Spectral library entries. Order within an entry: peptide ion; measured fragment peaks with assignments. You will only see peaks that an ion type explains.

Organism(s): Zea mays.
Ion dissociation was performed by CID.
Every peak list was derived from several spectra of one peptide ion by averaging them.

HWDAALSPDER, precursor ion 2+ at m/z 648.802
296.144 13 a2
304.155 43 y2
324.138 18 b2
429.714 17 y8^2
516.244 19 y4
603.273 81 y5
639.793 39 prec-H2O^2
694.331 30 b6
716.349 37 y6
787.385 26 y7
858.419 39 y8
859.436 14 y8 iso1
955.446 19 y9-H2O
973.452 100 y9
993.423 22 b9
1159.531 41 y10
Chance of being right: 99%

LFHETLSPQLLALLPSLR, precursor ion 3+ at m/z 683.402
472.279 81 y4
583.806 32 b10^2
585.362 68 y5
640.348 27 b11^2
675.865 25 b12^2
698.446 82 y6
741.385 18 b6
769.481 100 y7
810.402 19 b7-H2O
828.413 50 b7
882.565 47 y8
925.467 4 b8
995.655 16 y9
1053.522 35 b9
1166.601 16 b10
Chance of being right: 99%